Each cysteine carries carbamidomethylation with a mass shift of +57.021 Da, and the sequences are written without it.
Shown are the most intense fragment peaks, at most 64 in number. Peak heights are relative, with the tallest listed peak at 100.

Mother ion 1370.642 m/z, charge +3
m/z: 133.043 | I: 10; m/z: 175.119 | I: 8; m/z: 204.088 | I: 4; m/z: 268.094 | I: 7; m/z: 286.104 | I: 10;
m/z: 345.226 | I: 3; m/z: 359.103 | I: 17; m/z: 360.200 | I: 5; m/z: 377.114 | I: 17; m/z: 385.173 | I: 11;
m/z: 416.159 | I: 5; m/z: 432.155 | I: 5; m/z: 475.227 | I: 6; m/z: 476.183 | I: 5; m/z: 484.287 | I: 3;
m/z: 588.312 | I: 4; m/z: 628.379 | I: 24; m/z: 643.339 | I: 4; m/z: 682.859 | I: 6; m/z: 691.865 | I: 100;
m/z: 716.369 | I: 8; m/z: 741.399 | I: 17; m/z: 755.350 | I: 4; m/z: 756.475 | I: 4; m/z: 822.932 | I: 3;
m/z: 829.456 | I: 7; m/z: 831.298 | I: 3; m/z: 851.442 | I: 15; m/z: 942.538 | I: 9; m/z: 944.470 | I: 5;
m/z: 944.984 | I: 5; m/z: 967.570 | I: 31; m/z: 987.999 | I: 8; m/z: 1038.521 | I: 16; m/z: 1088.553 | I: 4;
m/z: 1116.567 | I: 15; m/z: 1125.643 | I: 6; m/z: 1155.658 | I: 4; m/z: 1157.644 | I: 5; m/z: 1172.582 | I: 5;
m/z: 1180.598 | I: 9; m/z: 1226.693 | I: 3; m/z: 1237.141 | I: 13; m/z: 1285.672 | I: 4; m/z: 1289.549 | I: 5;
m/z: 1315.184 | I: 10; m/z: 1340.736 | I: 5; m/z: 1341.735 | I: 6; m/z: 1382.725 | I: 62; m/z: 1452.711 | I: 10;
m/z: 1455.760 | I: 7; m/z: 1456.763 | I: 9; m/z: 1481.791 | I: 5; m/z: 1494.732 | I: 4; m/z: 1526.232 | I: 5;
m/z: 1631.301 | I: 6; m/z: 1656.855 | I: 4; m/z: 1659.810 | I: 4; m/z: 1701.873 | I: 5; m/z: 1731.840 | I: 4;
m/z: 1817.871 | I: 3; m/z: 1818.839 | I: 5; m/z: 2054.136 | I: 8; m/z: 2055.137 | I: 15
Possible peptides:
#1 DTCVGDSGGPLM(+15.99)CDGVLQGVTSWGYVPCGTPNKPSVAVR (0.99)
Formula: C173H273N49O59S4
Share of listed intensity explained: 73%
Cleavages seen: 24 of 38
Taxon: Homo sapiens
Stretches of unproven order: D1-C3, G5-D6, S7-G8, P10-L11, C13-D14, G15-V16, G19-V20, S22-W23, G29-T30, P31-N32, P34-V36, A37-V38
Marked peaks:
- y13++, 691.865
- y13, 1382.725
- y9, 967.570
- y6, 628.379
- b3-H2O, 359.103
- y14++, 741.399
- b3, 377.114
- y19++, 1038.521
- y21++, 1116.567
- y16++, 851.442
- y23++, 1237.141
- y25++, 1315.184
- imm C(cam), 133.043
- y27++, 1452.711
- y22++, 1180.598
- y18++, 987.999
- y1, 175.119
- y13-H2O++, 682.859
- y11, 1125.643
- y30++, 1631.301
- y16, 1701.873
- y14, 1481.791
- b4, 476.183
- PCGT internal, 416.159
- y28++, 1526.232
- CVGD internal, 432.155
- y12++, 643.339
- y31++, 1659.810
- y33++, 1731.840
- y7, 756.475
- y12, 1285.672
- b9-H2O, 831.298
- y3, 345.226
- y35++, 1817.871
- y15++, 822.932
- y9++, 484.287

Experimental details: Material from Homo sapiens was analysed. Experimental condition: material: stimulated saliva; extract: LysC and trypsin digest; method: nano-LC C18 reversed phase, Q Exactive HF, top12 DDA HCD. The digest was prepared with trypsin. Acquired with HCD fragmentation.